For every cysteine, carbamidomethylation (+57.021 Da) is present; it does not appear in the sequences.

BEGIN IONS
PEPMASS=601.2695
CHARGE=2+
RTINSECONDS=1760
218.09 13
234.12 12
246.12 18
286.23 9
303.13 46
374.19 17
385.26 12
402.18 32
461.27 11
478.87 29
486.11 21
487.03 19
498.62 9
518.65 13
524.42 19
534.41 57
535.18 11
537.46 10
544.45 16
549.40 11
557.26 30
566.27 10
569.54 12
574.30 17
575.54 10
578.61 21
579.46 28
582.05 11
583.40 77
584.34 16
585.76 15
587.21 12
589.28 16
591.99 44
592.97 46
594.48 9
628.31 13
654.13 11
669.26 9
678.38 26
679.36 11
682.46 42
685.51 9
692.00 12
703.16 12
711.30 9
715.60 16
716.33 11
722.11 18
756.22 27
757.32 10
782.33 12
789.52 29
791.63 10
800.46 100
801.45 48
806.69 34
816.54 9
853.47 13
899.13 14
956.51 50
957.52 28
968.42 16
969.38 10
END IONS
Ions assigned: {"a(2)": 218.09, "y(2)": 234.12, "b(2)": 246.12, "b(3)": 303.13, "a(4)": 374.19, "b(4)-NH3": 385.26, "b(4)": 402.18, "y(10)++": 478.87, "y(4)": 486.11, "y(11)++": 544.45, "y(5)": 557.26, "b(6)": 574.30, "precursor-H2O++": 591.99, "y(6)": 628.31, "b(8)": 716.33, "y(8)-H2O": 782.33, "y(8)": 800.46, "y(8) iso1": 801.45, "b(9)": 853.47, "y(10)": 956.51, "y(10) iso1": 957.52, "b(10)": 968.42, "b(10) iso1": 969.38}
Top hit: NMGVGDAAHDSK
Estimated probability: 0.99
PTMs: none
Formula: C47H76N16O19S
Calculated mass: 1200.5193 Da
Mass error: +4.3 ppm
Matched intensity: 44%
Bond coverage: 9 of 11
Source protein: Large ribosomal subunit protein uL5 (rplE, U1ETN9)
Residues: 49-60
Taxon: Cutibacterium granulosum
Specificity: one end was not made by the enzyme

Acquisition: Origin (species): Cutibacterium granulosum DSM 20700. Digest: trypsin. Spectra from Orbitrap Fusion Lumos, fragmentation method CID. Low-resolution MS/MS; allow 0.5 m/z on fragment masses.